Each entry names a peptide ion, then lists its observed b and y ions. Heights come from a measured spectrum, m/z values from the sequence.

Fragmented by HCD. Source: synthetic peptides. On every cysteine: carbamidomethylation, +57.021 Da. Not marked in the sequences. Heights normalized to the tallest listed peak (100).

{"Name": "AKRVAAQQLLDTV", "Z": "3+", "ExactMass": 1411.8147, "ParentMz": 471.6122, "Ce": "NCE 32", "peaks": [[118.086, 70, "y_1"], [200.139, 2, "b_2"], [219.134, 41, "y_2"], [263.677, 1, "b_5^2"], [299.195, 4, "b_6^2"], [334.161, 2, "y_3"], [356.240, 9, "b_3"], [363.224, 18, "b_7^2"], [427.254, 100, "b_8^2"], [455.309, 4, "b_4"], [483.796, 89, "b_9^2"], [526.346, 24, "b_5"], [540.338, 22, "b_10^2"], [597.383, 17, "b_6"], [597.851, 45, "b_11^2"], [648.375, 5, "b_12^2"], [725.442, 26, "b_7"], [853.500, 30, "b_8"], [966.584, 16, "b_9"], [1079.668, 5, "b_10"], [1194.695, 2, "b_11"]]}

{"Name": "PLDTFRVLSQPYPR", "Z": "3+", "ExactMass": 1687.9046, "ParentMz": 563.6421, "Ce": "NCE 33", "peaks": [[175.119, 3, "y_1"], [211.144, 8, "b_2"], [266.648, 3, "y_4^2"], [272.172, 4, "y_2"], [326.171, 4, "b_3"], [365.698, 3, "b_6^2"], [415.232, 2, "b_7^2"], [435.235, 1, "y_3"], [471.774, 2, "b_8^2"], [515.290, 2, "b_9^2"], [532.288, 20, "y_4"], [558.320, 3, "y_9^2"], [579.319, 1, "b_10^2"], [631.854, 6, "y_10^2"], [660.346, 3, "y_5"], [682.378, 32, "y_11^2"], [739.891, 100, "y_12^2"], [747.378, 7, "y_6"], [796.433, 71, "y_13^2"], [860.462, 3, "y_7"], [942.541, 1, "b_8"], [959.531, 3, "y_8"], [1029.573, 1, "b_9"], [1157.631, 1, "b_10"]]}

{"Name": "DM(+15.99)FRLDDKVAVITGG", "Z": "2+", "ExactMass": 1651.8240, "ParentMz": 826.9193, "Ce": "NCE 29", "peaks": [[133.061, 3, "y_2"], [234.108, 42, "y_3"], [263.070, 13, "b_2"], [347.193, 27, "y_4"], [410.138, 3, "b_3"], [446.261, 7, "y_5"], [517.298, 7, "y_6"], [519.240, 13, "b_8^2"], [566.239, 12, "b_4"], [568.774, 43, "b_9^2"], [604.292, 100, "b_10^2"], [653.827, 99, "b_11^2"], [679.323, 12, "b_5"], [710.369, 66, "b_12^2"], [744.461, 7, "y_8"], [760.893, 28, "b_13^2"], [769.406, 16, "y_14^2"], [789.403, 14, "b_14^2"], [794.350, 32, "b_6"], [859.488, 5, "y_9"], [909.377, 44, "b_7"], [1037.472, 22, "b_8"], [1136.541, 26, "b_9"], [1207.578, 24, "b_10"], [1306.646, 29, "b_11"], [1419.730, 7, "b_12"]]}

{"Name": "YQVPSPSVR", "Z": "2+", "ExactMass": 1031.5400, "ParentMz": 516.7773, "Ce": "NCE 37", "peaks": [[175.119, 8, "y_1"], [292.129, 57, "b_2"], [321.682, 4, "y_6^2"], [391.198, 3, "b_3"], [458.272, 8, "y_4"], [545.304, 5, "y_5"], [642.357, 100, "y_6"], [741.425, 31, "y_7"], [869.484, 2, "y_8"]]}

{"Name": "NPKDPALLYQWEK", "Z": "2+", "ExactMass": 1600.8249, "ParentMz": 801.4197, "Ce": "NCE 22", "peaks": [[147.113, 3, "y_1"], [212.103, 4, "b_2"], [276.155, 4, "y_2"], [340.198, 13, "b_3"], [455.225, 46, "b_4"], [462.235, 15, "y_3"], [570.806, 2, "b_10^2"], [590.293, 6, "y_4"], [623.315, 2, "b_6"], [663.846, 2, "b_11^2"], [695.872, 100, "y_11^2"], [728.367, 6, "b_12^2"], [736.399, 4, "b_7"], [744.398, 26, "y_12^2"], [753.357, 11, "y_5"], [849.483, 7, "b_8"], [866.441, 6, "y_6"], [979.525, 3, "y_7"], [1012.546, 4, "b_9"], [1050.562, 1, "y_8"], [1140.605, 4, "b_10"], [1147.615, 46, "y_9"], [1262.642, 26, "y_10"], [1390.737, 4, "y_11"], [1455.727, 2, "b_12"]]}

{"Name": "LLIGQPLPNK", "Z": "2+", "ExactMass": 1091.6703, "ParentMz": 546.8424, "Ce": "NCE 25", "peaks": [[147.113, 2, "y_1"], [227.175, 100, "b_2"], [261.156, 2, "y_2"], [340.259, 10, "b_3"], [348.706, 2, "y_6^2"], [358.208, 39, "y_3"], [397.281, 3, "b_4"], [433.758, 26, "y_8^2"], [471.293, 2, "y_4"], [490.300, 7, "y_9^2"], [525.340, 8, "b_5"], [568.345, 40, "y_5"], [622.392, 2, "b_6"], [696.404, 3, "y_6"], [735.476, 4, "b_7"], [753.425, 40, "y_7"], [866.509, 52, "y_8"], [979.594, 4, "y_9"]]}

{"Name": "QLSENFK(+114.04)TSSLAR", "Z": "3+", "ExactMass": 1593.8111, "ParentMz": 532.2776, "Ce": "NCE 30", "peaks": [[175.119, 6, "y_1"], [242.150, 4, "b_2"], [246.156, 6, "y_2"], [317.680, 2, "y_6^2"], [359.240, 8, "y_3"], [438.749, 11, "y_7^2"], [446.272, 25, "y_4"], [458.225, 1, "b_4"], [512.283, 11, "y_8^2"], [533.304, 55, "y_5"], [569.304, 7, "y_9^2"], [572.267, 1, "b_5"], [633.826, 2, "y_10^2"], [634.352, 100, "y_6"], [677.341, 13, "y_11^2"], [719.336, 8, "b_6"], [733.884, 3, "y_12^2"], [876.490, 11, "y_7"], [1023.558, 3, "y_8"]]}